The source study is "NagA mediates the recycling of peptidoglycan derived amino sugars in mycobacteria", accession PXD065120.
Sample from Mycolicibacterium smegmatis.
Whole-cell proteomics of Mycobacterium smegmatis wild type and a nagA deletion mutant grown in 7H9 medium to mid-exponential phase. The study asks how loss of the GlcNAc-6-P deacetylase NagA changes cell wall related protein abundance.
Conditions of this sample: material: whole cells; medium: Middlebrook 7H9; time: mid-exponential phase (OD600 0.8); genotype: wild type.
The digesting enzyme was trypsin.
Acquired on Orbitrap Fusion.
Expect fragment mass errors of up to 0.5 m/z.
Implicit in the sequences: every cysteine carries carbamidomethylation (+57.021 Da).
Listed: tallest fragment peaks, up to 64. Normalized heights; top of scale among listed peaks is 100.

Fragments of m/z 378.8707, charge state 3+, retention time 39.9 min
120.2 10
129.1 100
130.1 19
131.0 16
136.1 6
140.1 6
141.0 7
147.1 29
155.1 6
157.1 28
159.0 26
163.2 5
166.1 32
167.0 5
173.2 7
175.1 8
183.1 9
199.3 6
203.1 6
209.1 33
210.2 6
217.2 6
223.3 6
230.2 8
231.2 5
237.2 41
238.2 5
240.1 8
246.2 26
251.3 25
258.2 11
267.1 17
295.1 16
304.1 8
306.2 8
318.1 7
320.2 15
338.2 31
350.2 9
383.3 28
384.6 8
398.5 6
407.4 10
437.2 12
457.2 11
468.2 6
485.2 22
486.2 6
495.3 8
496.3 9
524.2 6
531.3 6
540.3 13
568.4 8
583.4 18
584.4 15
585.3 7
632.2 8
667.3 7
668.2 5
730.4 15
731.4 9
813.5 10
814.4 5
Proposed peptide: TGVM[+15.9949]FSLHVK - very strong
Modifications: oxidation on M4 | Molecular formula: C51H83N13O14S | Precursor mass error: -0.0 ppm | Bonds covered: 8 of 9 | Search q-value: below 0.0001 | Precursor neutral mass: 1133.590 Da
Labelled peaks: y1-H2O 129.1, y1 147.1, y3 383.3, y2 246.2, b2 159.0, y5 583.4, b6²⁺ 320.2, y6 730.4, b3 258.2, F immonium 120.2, y4 496.3, a3 230.2, b2-H2O 141.0